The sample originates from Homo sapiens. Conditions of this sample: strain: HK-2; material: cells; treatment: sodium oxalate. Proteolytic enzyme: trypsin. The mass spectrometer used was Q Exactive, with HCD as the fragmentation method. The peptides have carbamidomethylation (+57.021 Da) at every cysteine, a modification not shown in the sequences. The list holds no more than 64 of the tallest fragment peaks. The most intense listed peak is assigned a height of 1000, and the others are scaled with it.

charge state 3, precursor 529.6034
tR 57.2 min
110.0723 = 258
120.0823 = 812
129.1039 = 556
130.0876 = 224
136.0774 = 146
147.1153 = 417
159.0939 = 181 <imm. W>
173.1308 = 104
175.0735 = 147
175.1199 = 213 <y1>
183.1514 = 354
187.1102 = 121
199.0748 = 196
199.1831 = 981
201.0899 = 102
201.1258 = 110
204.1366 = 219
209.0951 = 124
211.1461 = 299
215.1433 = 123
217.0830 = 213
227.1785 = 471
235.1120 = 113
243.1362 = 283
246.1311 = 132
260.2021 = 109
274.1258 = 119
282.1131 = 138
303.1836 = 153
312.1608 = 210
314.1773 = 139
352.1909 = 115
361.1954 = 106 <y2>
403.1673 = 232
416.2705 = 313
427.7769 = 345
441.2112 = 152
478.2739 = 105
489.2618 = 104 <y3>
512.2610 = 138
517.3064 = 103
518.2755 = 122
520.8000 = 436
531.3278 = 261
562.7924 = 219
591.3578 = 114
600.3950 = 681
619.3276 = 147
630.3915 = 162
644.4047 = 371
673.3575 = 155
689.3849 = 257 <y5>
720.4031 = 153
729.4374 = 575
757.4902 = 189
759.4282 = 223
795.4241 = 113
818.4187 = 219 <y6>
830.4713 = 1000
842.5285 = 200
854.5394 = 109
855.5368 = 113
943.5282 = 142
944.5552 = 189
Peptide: NPALCNVESIQWR
Posterior probability: 55%
Not ruled out: anything else - 45%